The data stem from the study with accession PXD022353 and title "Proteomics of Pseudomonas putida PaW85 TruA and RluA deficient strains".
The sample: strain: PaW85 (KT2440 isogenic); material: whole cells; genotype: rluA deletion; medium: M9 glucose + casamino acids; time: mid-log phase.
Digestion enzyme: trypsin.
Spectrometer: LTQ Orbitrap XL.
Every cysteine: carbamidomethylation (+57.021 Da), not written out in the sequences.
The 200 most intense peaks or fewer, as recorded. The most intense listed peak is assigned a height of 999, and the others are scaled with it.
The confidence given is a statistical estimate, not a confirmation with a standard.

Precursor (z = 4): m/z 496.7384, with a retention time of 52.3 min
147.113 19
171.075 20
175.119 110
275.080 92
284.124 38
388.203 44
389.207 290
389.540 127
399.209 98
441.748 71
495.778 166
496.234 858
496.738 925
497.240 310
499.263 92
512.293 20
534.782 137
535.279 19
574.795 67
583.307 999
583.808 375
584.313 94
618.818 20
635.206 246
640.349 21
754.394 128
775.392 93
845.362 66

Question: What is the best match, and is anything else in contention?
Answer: NCSSADLAPADKNQLSHR
Confidence: confident

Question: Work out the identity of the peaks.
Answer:
y1	175.119
b2	275.080
internal PAD	284.124
y10^3	389.207
y10^3 M+1	389.540
y3	399.209
y7^2	441.748
p^4	496.738
y8^2	499.263
y4	512.293
y9^2	534.782
y9^2 M+1	535.279
y10-17^2	574.795
y10^2	583.307
y10^2 M+1	583.808
y10^2 M+2	584.313
y11^2	618.818
b6	635.206
y5	640.349
y6	754.394

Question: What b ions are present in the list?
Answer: b2 and b6.

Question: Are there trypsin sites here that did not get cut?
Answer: Missed cleavages: 1; C-terminal to K12.